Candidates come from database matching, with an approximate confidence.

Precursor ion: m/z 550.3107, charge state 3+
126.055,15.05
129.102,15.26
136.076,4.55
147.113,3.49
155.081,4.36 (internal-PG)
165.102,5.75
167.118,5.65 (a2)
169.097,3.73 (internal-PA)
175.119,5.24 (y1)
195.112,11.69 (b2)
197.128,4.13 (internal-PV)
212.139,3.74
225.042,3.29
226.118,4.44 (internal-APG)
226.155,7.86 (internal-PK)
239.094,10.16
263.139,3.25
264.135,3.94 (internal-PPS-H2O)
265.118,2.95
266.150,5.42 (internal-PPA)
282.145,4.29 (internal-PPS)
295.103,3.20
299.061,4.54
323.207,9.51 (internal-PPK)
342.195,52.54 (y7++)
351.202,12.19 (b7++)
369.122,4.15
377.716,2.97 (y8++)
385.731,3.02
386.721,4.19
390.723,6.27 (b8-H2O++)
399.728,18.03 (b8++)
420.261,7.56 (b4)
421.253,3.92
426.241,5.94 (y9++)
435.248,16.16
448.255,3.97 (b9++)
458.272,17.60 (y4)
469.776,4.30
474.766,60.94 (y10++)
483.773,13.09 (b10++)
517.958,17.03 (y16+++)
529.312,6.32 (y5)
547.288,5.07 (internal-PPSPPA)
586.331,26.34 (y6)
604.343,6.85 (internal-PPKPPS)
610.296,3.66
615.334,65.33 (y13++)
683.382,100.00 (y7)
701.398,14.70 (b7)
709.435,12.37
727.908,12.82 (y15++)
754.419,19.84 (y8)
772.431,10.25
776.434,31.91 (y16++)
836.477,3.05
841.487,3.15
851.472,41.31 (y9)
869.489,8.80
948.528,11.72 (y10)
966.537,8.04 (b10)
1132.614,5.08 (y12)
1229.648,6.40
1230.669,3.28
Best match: PPPKPPSPPAPGAPVSR
Confidence: 0.99
Next best: none in contention
Calculated mass: 1647.9097 Da | Intensity explained: 80% | Backbone bonds with an ion: 12 of 16 | From protein: Sphingomyelin phosphodiesterase (SMPD1, P17405) | Taxon: Homo sapiens | Residues whose order the peaks leave open: P3-K4, P6-S7, P14-S16

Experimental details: The sample was taken from Homo sapiens. The peptides come from proteins digested with trypsin. Fragmentation by HCD.